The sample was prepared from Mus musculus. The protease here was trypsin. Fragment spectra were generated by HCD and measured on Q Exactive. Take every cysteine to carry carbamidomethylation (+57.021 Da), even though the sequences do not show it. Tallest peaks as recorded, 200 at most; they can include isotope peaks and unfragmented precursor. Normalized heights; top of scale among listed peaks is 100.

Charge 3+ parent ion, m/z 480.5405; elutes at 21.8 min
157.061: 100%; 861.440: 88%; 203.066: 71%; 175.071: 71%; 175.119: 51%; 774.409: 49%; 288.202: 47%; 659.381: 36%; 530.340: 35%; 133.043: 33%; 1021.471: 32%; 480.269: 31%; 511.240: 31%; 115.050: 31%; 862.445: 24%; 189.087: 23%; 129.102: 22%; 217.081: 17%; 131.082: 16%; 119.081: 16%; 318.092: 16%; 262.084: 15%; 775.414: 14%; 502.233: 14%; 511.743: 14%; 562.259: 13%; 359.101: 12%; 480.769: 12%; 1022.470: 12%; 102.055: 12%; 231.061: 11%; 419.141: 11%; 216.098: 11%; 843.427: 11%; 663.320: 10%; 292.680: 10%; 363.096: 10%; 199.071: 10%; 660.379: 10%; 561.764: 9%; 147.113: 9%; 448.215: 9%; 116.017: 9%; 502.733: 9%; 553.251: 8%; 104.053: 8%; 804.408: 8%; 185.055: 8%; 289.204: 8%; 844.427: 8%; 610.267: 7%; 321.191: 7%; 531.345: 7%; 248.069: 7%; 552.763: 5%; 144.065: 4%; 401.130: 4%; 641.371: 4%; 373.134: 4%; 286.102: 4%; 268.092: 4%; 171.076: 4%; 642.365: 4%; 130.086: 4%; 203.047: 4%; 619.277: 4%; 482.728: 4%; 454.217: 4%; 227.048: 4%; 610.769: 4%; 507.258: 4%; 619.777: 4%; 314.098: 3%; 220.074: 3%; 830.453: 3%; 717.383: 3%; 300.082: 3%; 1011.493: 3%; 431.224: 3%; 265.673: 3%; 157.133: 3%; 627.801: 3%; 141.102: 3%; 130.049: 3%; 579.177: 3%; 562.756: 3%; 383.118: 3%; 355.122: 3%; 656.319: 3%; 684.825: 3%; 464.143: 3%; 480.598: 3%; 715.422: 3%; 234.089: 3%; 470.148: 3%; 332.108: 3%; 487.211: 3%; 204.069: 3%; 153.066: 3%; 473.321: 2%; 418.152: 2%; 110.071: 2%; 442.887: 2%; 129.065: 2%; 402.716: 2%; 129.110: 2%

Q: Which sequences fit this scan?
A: SDDTCSDEK[+114.0429]IR 99%

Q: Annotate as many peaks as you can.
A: imm E = 102.06; imm C(cam) = 133.04; a2 = 175.07; y1 = 175.12; b2-H2O = 185.06; int. DT-CO = 189.09; int. DT-H2O = 199.07; b2 = 203.07; b2 M+1 = 204.07; int. DT = 217.08; int. CS-CO = 220.07; int. DD = 231.06; int. TC-CO = 234.09; int. CS = 248.07; int. TC = 262.08; y3++ = 265.67; y2 = 288.20; y2 M+1 = 289.20; b3-H2O = 300.08; int. DDT-H2O = 314.10; b3 = 318.09; y4-H2O++ = 321.19; int. DDT = 332.11; int. CSD = 363.10; b4-H2O = 401.13; b4 = 419.14; y6++ = 431.22; int. DTCS = 464.14; int. DEK[+114.0429] = 487.21; y7-H2O++ = 502.23; y7-H2O++ M+1 = 502.73; y7++ = 511.24; y7++ M+1 = 511.74; y3 = 530.34; y3 M+1 = 531.35; y8-H2O++ = 552.76; y8-NH3++ = 553.25; y8++ = 561.76; y9-H2O++ = 610.27; y9-H2O++ M+1 = 610.77; y9++ = 619.28; y9++ M+1 = 619.78; y4-H2O = 641.37; y4 = 659.38; y4 M+1 = 660.38; y5 = 774.41; y5 M+1 = 775.41; y6-H2O = 843.43; y6-H2O M+1 = 844.43; y6 = 861.44; y6 M+1 = 862.45; y7 = 1021.47; y7 M+1 = 1022.47